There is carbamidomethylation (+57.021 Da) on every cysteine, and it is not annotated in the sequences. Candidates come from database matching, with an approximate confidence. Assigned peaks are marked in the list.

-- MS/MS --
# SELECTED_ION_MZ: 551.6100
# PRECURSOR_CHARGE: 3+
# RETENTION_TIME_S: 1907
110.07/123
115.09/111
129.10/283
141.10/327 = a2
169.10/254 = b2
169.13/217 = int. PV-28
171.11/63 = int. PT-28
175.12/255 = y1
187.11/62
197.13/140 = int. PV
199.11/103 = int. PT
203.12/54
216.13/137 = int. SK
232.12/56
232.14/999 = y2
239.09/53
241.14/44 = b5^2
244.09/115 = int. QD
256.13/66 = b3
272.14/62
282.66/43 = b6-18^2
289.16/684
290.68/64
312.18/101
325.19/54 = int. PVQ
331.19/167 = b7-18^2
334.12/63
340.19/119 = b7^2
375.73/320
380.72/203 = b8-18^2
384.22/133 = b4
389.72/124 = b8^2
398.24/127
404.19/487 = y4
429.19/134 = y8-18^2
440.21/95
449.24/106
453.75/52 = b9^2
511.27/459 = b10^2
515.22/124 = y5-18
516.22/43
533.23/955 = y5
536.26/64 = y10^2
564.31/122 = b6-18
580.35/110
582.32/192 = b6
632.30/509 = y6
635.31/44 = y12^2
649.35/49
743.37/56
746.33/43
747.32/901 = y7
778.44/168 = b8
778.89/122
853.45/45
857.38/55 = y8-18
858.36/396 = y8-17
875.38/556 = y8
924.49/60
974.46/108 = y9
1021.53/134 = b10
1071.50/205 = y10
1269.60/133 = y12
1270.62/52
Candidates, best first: {"PASKPTPVQDVQ(+0.98)GDGR": "near certain"}
Modified residues: deamidation on Q12 | Theoretical neutral mass: 1651.8166 Da | Precursor error: -5.1 ppm | Intensity explained: 76% | Backbone bonds with an ion: 13 of 15 | From protein: Platelet-activating factor acetylhydrolase IB subunit alpha1 (PAFAH1B3, Q15102) | Location: 7-22 | Species: Homo sapiens | Residues the ladder does not order: P1-A2, G13-D14

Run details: The sample was obtained from Homo sapiens. Fragmentation by HCD.